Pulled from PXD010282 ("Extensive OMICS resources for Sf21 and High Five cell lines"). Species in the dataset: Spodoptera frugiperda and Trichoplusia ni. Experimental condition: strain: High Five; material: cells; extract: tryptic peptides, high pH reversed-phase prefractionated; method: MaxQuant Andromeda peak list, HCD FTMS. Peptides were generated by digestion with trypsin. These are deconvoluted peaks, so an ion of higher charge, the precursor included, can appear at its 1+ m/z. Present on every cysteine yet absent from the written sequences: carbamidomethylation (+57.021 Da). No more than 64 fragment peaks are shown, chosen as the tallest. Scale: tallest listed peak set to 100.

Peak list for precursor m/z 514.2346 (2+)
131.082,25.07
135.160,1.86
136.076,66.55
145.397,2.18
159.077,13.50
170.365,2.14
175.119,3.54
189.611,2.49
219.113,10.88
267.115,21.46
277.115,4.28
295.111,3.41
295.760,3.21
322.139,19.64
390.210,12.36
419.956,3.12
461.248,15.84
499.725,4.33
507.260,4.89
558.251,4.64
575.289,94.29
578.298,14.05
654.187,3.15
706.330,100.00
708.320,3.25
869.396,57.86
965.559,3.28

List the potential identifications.
SAYMNASQR (99%)

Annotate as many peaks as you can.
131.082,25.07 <a2>
135.160,1.86 <unassigned>
136.076,66.55 <imm. Y>
145.397,2.18 <unassigned>
159.077,13.50 <b2>
170.365,2.14 <unassigned>
175.119,3.54 <y1>
189.611,2.49 <unassigned>
219.113,10.88 <unassigned>
267.115,21.46 <internal-YM-CO>
277.115,4.28 <unassigned>
295.111,3.41 <internal-YM>
295.760,3.21 <unassigned>
322.139,19.64 <b3>
390.210,12.36 <y3>
419.956,3.12 <unassigned>
461.248,15.84 <y4>
499.725,4.33 <unassigned>
507.260,4.89 <unassigned>
558.251,4.64 <unassigned>
575.289,94.29 <y5>
578.298,14.05 <unassigned>
654.187,3.15 <unassigned>
706.330,100.00 <y6>
708.320,3.25 <unassigned>
869.396,57.86 <y7>
965.559,3.28 <unassigned>

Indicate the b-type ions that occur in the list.
b2 and b3.

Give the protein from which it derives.
Rho-associated protein kinase let-502 (LOC118273703, A0A9R0DTQ2, Spodoptera frugiperda), residues 1340 to 1348 (not unique: other genes encoding it, 1).